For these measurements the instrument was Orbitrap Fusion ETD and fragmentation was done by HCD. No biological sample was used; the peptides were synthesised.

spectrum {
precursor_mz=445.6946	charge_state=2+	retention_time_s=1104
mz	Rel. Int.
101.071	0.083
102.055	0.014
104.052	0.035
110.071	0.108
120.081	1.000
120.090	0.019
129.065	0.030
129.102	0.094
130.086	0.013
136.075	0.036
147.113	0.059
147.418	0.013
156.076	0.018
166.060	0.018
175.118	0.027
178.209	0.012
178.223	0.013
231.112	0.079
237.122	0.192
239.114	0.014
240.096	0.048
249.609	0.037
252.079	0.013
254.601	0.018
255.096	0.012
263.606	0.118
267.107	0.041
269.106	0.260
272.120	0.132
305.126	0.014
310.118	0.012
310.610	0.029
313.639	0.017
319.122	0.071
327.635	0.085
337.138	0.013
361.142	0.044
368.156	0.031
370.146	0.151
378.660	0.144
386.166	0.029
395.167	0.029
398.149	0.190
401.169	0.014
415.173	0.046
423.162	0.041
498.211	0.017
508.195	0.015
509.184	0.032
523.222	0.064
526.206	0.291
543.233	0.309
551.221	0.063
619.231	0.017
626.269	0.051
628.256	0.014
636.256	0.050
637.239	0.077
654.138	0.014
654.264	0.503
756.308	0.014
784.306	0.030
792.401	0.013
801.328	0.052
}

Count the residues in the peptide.
Peptide length = 7 residues.

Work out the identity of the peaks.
{"237.122": "y2 +FA", "269.106": "b2 +MH", "398.149": "b3 +E", "526.206": "b4 +Q", "263.606": "b4²⁺", "654.264": "b5 +Q", "327.635": "b5²⁺", "801.328": "b6 +F", "401.169": "b6²⁺", "508.195": "b4-H2O", "509.184": "b4-NH3", "254.601": "b4-H2O²⁺", "255.096": "b4-NH3²⁺", "636.256": "b5-H2O", "637.239": "b5-NH3", "319.122": "b5-NH3²⁺", "784.306": "b6-NH3", "498.211": "a4", "626.269": "a5", "239.114": "internal-HE-CO", "267.107": "internal-HE", "368.156": "internal-EQQ-H2O", "386.166": "internal-EQQ", "395.167": "internal-HEQ", "523.222": "internal-HEQQ", "101.071": "immonium Q", "102.055": "immonium E", "104.052": "immonium M", "110.071": "immonium H", "120.081": "immonium F"}

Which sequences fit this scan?
* MHEQQFA (prob. 98%)